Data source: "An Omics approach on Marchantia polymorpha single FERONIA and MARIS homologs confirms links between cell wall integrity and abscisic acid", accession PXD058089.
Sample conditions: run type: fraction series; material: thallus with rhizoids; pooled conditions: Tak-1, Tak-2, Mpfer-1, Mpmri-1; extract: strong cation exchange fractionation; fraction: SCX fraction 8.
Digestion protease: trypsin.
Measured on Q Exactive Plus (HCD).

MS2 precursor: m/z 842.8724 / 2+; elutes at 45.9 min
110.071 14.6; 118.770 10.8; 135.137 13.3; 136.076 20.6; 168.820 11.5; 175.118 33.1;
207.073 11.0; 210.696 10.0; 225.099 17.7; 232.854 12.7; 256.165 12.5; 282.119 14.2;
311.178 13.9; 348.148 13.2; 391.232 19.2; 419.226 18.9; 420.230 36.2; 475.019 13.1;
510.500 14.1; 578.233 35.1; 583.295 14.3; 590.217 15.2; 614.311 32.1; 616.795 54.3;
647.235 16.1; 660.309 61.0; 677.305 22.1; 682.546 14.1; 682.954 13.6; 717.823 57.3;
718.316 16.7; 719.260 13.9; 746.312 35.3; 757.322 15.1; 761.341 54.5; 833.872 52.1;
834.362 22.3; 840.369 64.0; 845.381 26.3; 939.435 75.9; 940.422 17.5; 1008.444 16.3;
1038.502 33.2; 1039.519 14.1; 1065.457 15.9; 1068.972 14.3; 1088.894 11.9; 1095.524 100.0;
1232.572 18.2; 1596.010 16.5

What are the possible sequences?
YSN[+0.9840]SHGVVYVGC[+57.0215]GER - near certain, 99%

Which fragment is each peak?
y1	175.118
y5	578.233
y6	677.305
y7	840.369
y8	939.435
y9	1038.502
y10	1095.524
y11	1232.572
y11^2+	616.795
y12^2+	660.309
y13^2+	717.823
y14^2+	761.341
b5	590.217
b6	647.235
b7	746.312
b8	845.381
b9	1008.444
a7	718.316
parent-18^2+	833.872
parent-17^2+	834.362
int SH	225.099
int GVV	256.165
int SHG	282.119
int GVVY	419.226
imm(H)	110.071
imm(Y)	136.076

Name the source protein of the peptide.
V-type proton ATPase catalytic subunit A (AXG93_3506s1250, A0A176VMB8), residues 302 to 316; number of other genes with the same peptide: 2.